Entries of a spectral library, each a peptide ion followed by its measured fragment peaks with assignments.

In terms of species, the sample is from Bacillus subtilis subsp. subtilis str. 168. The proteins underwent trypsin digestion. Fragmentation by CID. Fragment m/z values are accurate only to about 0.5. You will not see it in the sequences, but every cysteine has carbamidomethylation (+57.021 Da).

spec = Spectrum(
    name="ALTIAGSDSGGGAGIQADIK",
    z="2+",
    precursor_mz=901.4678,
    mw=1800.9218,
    data={446.29: (22, "y4+"), 452.18: (15, "b5-H2O+"), 509.43: (12, "b6-H2O+"), 557.31: (20, "y5-NH3+"), 574.31: (33, "y5+"), 575.20: (12, "y5+ isotope"), 596.42: (16, "b7-H2O+"), 685.51: 15, 702.46: (23, "y16++"), 729.47: (19, "b8+"), 744.41: (58, "y7+"), 745.50: (15, "y7+ isotope"), 758.75: 15, 759.41: 14, 780.33: 12, 798.35: (22, "b9-H2O+ or y8-NH3+"), 800.59: 16, 810.00: 19, 815.33: (23, "y8+"), 816.20: 16, 828.45: 16, 836.73: 18, 839.64: 15, 848.23: 12, 857.49: 16, 860.81: 16, 872.49: (47, "y9+"), 873.53: 14, 874.66: 28, 879.04: 30, 879.87: 16, 883.29: 74, 884.10: 41, 891.51: 14, 929.40: (37, "y10+"), 945.49: 18, 986.66: (54, "y11+"), 987.56: 30, 1040.49: (19, "b13-H2O+"), 1041.45: (12, "b13-H2O+ isotope"), 1043.52: 13, 1058.57: (39, "b13+"), 1073.67: (63, "y12+"), 1074.57: (18, "y12+ isotope"), 1188.66: (30, "y13+"), 1189.67: (26, "y13+ isotope"), 1210.51: 24, 1211.63: 13, 1228.83: (18, "b15+"), 1275.79: (35, "y14+"), 1314.67: (13, "y15-H2O+"), 1315.67: (12, "y15-H2O+ isotope"), 1332.73: (100, "y15+"), 1333.72: (42, "y15+ isotope"), 1338.72: (13, "b16-H2O+"), 1356.73: (15, "b16+"), 1357.79: (15, "b16+ isotope"), 1403.75: (32, "y16+"), 1404.81: (27, "y16+ isotope"), 1409.68: (20, "b17-H2O+"), 1542.94: (19, "b18+"), 1637.88: (18, "b19-H2O+"), 1655.92: (13, "b19+"), 1656.70: 15}
)
Confidence: 0.99